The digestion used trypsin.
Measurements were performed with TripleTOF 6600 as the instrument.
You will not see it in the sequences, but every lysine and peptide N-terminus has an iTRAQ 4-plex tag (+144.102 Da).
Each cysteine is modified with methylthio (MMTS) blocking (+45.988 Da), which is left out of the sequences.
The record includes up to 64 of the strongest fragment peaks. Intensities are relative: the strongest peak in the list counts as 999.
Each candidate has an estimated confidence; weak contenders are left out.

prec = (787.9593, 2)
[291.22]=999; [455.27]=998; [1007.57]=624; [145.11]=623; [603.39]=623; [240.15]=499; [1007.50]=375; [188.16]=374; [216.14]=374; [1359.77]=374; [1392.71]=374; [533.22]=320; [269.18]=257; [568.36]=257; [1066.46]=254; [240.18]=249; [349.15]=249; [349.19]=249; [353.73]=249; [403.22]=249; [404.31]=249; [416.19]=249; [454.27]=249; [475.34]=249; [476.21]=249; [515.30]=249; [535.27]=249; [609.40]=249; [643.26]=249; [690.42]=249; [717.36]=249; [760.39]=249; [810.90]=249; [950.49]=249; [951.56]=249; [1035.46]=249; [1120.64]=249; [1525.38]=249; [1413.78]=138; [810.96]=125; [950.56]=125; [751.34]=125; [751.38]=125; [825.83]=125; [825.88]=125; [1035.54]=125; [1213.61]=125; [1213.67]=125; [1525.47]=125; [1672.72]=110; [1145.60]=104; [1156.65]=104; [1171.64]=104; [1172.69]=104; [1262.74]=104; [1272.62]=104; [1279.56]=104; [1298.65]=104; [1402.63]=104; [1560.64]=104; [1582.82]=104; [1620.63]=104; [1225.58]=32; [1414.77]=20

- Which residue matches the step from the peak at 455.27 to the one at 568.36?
  The difference is 113.09, which corresponds to leucine or isoleucine (L/I), residue mass 113.08.

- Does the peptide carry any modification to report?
  No, nothing to report.

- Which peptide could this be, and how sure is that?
  APAALGPYSQAIK
How sure: 0.99

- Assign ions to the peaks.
  145.11 = whole tag | 455.27 = b(4) | 475.34 = y(3) | 476.21 = int. PYSQ | 568.36 = b(5) | 603.39 = y(4) | 690.42 = y(5) | 950.56 = y(7) | 1007.57 = y(8) | 1120.64 = y(9) | 1171.64 = b(11) | 1262.74 = y(11) | 1359.77 = y(12)

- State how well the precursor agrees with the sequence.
  Calculated m/z 787.9609 implies an error of -2.0 ppm.